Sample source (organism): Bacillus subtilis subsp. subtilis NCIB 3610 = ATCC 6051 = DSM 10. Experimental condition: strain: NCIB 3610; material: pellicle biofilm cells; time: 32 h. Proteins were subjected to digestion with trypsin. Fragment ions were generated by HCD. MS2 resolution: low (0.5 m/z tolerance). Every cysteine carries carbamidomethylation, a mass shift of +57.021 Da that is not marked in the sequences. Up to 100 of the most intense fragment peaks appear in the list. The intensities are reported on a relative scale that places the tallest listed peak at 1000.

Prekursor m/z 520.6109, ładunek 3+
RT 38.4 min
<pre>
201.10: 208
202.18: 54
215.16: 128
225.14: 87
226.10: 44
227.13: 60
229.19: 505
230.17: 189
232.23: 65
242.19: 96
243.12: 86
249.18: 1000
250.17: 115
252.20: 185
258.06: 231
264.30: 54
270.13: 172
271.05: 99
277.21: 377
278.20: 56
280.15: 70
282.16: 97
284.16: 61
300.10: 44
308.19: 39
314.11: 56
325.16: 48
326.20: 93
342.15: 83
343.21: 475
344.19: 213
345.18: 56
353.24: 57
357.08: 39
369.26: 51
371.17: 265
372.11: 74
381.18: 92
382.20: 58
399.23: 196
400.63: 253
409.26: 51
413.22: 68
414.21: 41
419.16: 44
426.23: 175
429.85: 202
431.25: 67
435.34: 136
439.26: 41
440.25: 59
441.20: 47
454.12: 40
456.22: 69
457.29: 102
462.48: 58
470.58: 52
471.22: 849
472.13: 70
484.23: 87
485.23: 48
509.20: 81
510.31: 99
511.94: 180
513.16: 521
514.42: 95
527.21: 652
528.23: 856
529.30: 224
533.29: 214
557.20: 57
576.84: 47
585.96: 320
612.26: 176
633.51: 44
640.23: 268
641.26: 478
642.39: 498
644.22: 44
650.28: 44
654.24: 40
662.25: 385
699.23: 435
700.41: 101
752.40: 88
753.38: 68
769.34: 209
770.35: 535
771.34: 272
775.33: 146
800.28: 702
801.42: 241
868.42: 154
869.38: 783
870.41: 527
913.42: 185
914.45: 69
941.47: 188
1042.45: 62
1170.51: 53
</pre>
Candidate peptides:
- YLLGAEITSVSGHGR, 0.99
PTMs: none
Formula: C68H110N20O22
Calculated mass: 1558.8104 Da
Share of listed intensity explained: 29%
Cleavages seen: 12 of 14
Taxon: Bacillus subtilis
Neutral mass: 1558.811 Da
Residues whose order the peaks leave open: Y1-L2, G14-R15
Peak labels: 232.23 = y2, 249.18 = a2, 277.21 = b2, 369.26 = y3, 400.63 = y8(2+), 426.23 = y4, 431.25 = b8(2+), 457.29 = y9(2+), 513.16 = y5, 557.20 = y11(2+), 585.96 = y12(2+), 612.26 = y6, 642.39 = y13(2+), 699.23 = y7, 700.41 = y7 iso1, 800.28 = y8, 801.42 = y8 iso1, 913.42 = y9, 914.45 = y9 iso1, 1042.45 = y10, 1170.51 = y12